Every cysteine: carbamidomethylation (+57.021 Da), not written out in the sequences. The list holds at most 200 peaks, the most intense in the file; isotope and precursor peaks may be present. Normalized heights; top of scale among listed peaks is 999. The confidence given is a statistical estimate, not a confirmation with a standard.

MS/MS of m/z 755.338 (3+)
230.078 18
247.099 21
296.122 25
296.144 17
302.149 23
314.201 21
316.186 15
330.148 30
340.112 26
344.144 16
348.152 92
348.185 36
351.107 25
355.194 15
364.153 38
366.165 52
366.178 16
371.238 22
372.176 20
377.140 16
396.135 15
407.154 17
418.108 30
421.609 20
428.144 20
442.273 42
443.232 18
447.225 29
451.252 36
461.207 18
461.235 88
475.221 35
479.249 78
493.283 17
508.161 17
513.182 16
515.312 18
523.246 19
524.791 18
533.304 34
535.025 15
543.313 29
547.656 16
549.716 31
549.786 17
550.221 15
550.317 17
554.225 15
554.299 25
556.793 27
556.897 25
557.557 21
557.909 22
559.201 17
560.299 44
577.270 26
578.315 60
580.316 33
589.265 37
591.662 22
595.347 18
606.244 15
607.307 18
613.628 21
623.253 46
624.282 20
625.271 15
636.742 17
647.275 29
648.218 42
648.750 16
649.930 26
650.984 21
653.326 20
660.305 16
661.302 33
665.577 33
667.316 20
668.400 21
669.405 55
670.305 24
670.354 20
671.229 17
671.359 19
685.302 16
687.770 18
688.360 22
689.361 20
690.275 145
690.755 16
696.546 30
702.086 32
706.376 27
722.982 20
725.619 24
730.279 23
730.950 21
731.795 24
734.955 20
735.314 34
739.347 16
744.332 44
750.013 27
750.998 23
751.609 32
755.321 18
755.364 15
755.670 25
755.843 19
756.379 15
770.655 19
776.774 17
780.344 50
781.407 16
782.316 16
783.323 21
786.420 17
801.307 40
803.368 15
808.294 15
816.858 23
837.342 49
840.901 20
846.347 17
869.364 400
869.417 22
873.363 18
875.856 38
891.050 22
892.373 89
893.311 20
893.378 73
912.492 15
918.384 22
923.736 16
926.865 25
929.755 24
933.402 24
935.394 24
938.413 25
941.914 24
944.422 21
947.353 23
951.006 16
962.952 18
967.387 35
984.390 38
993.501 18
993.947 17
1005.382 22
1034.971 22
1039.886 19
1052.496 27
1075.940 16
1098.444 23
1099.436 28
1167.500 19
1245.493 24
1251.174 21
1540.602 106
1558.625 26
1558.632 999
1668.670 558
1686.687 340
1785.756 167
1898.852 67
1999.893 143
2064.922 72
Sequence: YTTLVQPSEFGGDPCHDQGR (high, 99%)
Modifications: only the fixed ones | Formula: C96H142N28O34S | Theoretical neutral mass: 2262.9964 Da | Share of listed intensity explained: 50% | Bond coverage: 11 of 19 | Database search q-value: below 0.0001 | Neutral mass: 2262.992 Da | Stretches of unproven order: Y1-T2, P7-S8, P14-H16, D17-R20
Interpreted peaks:
* 475.221 = y4
* 869.364 = y7 +PCH
* 984.390 = y8 +D
* 1098.444 = y10 +GG
* 549.716 = y10++
* 1245.493 = y11 +F
* 623.253 = y11++
* 687.770 = y12++ +E
* 1558.632 = y14 +PS
* 1686.687 = y15 +Q
* 1785.756 = y16 +V
* 1898.852 = y17 +L
* 1999.893 = y18 +T
* 366.165 = b3 +YTT
* 479.249 = b4 +L
* 578.315 = b5 +V
* 706.376 = b6 +Q
* 1540.602 = y14-H2O
* 1668.670 = y15-H2O
* 348.152 = b3-H2O
* 461.235 = b4-H2O
* 560.299 = b5-H2O
* 688.360 = b6-H2O
* 451.252 = a4
* 230.078 = int. GGD
* 316.186 = int. TTL
* 550.221 = y10++ isotope

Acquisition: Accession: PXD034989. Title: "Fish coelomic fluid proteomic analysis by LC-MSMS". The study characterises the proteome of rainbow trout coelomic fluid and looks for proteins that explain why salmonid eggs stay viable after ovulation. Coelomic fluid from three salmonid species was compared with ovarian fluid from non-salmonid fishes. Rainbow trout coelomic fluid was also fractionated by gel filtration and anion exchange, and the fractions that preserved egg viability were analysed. Protease used: trypsin. Instrument: timsTOF Pro.